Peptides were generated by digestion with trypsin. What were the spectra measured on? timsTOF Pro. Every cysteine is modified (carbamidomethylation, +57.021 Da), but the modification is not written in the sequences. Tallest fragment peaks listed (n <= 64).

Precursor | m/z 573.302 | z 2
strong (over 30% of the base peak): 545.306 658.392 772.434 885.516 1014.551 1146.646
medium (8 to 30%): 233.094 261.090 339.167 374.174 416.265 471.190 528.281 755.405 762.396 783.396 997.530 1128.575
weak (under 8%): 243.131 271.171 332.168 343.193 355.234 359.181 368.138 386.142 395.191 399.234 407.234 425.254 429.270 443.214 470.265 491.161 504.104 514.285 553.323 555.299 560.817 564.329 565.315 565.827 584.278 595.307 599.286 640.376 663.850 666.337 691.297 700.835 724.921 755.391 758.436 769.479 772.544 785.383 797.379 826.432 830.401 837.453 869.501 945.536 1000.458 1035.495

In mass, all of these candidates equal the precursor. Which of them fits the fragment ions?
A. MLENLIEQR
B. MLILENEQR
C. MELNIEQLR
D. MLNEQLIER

MELNIEQLR, labeled C.

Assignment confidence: 99%
Assigned peaks:
| m/z | ion |
|---|---|
| 233.094 | a(2) |
| 261.090 | b(2) |
| 374.174 | b(3) |
| 399.234 | y(3)-NH3 |
| 416.265 | y(3) |
| 470.265 | int ELNI |
| 471.190 | b(4)-NH3 |
| 528.281 | y(4)-NH3 |
| 545.306 | y(4) |
| 584.278 | b(5)-NH3 |
| 640.376 | y(5)-H2O |
| 658.392 | y(5) |
| 755.405 | y(6)-NH3 |
| 772.434 | y(6) |
| 885.516 | y(7) |
| 997.530 | y(8)-NH3 |
| 1014.551 | y(8) |